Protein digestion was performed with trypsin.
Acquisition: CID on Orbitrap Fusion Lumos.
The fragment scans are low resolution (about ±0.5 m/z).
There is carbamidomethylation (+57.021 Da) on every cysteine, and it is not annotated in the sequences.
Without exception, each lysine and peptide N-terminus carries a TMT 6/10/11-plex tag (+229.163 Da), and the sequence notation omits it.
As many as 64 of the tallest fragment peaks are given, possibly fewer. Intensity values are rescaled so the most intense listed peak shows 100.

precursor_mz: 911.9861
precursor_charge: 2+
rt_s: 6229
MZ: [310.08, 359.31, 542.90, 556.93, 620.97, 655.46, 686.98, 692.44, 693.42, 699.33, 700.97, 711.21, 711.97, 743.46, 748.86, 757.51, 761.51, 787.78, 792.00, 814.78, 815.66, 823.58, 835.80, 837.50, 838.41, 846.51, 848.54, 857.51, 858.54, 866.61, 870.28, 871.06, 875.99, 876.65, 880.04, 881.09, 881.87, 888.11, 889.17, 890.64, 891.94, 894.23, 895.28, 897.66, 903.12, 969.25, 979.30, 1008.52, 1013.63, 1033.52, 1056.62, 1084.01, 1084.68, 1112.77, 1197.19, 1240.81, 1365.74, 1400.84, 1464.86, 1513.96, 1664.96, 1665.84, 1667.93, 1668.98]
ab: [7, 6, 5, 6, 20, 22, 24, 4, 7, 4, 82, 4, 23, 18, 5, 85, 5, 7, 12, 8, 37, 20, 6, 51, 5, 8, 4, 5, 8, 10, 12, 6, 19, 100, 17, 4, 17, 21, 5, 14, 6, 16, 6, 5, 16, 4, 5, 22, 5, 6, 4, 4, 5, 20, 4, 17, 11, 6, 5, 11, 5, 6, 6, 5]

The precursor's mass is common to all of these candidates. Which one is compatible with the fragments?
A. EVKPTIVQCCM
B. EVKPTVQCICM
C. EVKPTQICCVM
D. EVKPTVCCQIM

EVKPTVQCICM, listed as B. Number of matched b and y ions: 10 for A, 17 for B, 8 for C and 10 for D.

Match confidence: 0.99
Fragment assignments:
b9^2: 757.51
b8^2: 700.97
b10^2: 837.50
b3: 815.66
y8: 1008.52
b7^2: 620.97
b6: 1112.77
b7: 1240.81
prec-H2O^2: 903.12
y9: 1365.74
b9: 1513.96
y2: 310.08
b8: 1400.84
b6^2: 556.93
b1: 359.31
b5: 1013.63
a6: 1084.68
y10: 1464.86
y5: 711.21